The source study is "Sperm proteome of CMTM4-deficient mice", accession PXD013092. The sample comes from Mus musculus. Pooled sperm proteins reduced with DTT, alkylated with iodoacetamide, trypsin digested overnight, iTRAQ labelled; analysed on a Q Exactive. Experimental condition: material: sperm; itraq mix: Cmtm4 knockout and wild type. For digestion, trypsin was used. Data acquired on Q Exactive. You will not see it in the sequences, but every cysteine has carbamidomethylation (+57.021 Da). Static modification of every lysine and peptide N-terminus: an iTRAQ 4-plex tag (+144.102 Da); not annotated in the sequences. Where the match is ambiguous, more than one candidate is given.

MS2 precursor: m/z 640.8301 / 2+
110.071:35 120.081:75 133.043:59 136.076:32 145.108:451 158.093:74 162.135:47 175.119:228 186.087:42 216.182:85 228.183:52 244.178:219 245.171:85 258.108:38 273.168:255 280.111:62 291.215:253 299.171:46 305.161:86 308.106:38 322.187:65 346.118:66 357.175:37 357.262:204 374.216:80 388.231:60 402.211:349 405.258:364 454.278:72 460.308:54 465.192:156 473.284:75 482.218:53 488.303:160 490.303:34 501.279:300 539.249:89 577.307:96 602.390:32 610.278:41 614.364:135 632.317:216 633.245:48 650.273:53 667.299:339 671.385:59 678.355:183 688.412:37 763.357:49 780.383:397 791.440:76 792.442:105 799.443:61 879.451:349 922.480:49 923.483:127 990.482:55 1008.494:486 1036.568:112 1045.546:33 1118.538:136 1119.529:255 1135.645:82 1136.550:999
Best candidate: QEVLGQCFR
Confidence: secure
Alternatives: -
Calculated monoisotopic mass: 1279.6465 Da
Explained intensity: 54%
Bond coverage: 8 of 8
Protein match: Ran-binding protein 17 (Ranbp17, Q99NF8)
Fragment matches: 175.119 is y(1) | 322.187 is y(2) | 482.218 is y(3) | 610.278 is y(4) | 667.299 is y(5) | 780.383 is y(6) | 879.451 is y(7) | 1008.494 is y(8) | 273.168 is b(1) | 402.211 is b(2) | 501.279 is b(3) | 614.364 is b(4) | 671.385 is b(5) | 799.443 is b(6) | 158.093 is y(1)-17 | 305.161 is y(2)-17 | 465.192 is y(3)-17 | 650.273 is y(5)-17 | 763.357 is y(6)-17 | 990.482 is y(8)-18 | 245.171 is a(1) | 374.216 is a(2) | 473.284 is a(3) | 632.317 is p-17^2 | 186.087 is internal-GQ | 280.111 is internal-CF-28 | 299.171 is internal-LGQ | 308.106 is internal-CF | 346.118 is internal-GQC | 120.081 is immonium F | 133.043 is immonium C(cam) | 145.108 is tag ion